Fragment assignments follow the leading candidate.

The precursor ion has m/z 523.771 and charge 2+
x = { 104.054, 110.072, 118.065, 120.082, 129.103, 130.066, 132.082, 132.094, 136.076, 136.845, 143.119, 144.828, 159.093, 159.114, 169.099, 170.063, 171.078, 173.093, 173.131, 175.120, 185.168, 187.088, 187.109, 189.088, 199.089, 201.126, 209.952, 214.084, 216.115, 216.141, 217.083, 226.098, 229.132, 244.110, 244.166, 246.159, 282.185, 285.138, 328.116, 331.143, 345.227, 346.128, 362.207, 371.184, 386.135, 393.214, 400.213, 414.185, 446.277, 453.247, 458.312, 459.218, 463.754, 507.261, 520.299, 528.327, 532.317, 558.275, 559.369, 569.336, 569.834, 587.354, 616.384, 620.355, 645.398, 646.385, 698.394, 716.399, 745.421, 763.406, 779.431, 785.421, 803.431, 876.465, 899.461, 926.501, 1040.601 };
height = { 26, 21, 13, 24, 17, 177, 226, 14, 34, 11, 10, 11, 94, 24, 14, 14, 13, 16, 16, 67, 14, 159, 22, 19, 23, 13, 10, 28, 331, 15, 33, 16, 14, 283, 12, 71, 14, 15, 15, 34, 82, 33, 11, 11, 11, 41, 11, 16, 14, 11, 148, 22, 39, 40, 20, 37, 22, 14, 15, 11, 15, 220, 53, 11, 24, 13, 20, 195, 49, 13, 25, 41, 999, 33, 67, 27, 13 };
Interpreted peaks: 803.431 (y7), 216.115 (a2), 244.110 (b2), 587.354 (y5), 716.399 (y6), 458.312 (y4), 159.093 (immonium W), 345.227 (y3), 246.159 (y2), 175.120 (y1), 393.214 (y7-H2O^2), 785.421 (y7-H2O), 331.143 (b3), 346.128 (internal-SEE), 217.083 (internal-SE), 698.394 (y6-H2O), 189.088 (internal-SE-CO), 226.098 (b2-H2O), 328.116 (internal-SEE-H2O), 229.132 (y2-NH3)
Call: GWSEELVAR, high
Modifications: none
Chemical formula: C46H71N13O15
Monoisotopic mass: 1045.5193 Da
Intensity explained: 62%
Source protein: Dephospho-CoA kinase (coaE, A0A4P6HKU9)
Protein positions: 473-481
Measured neutral mass: 1045.527 Da
Stretches of unproven order: G1-W2

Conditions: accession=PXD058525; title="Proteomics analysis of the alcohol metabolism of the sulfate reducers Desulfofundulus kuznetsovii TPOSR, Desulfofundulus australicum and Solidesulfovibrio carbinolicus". Conditions of this sample: material: cells; genotype: wild type; treatment: electron donor: ethanol; dose: 20 mM; medium: sulfate basal medium with cobalt and vitamin B12; time: mid-exponential phase. Enzyme: trypsin. Fragmentation by HCD; spectra measured on Orbitrap Exploris 480.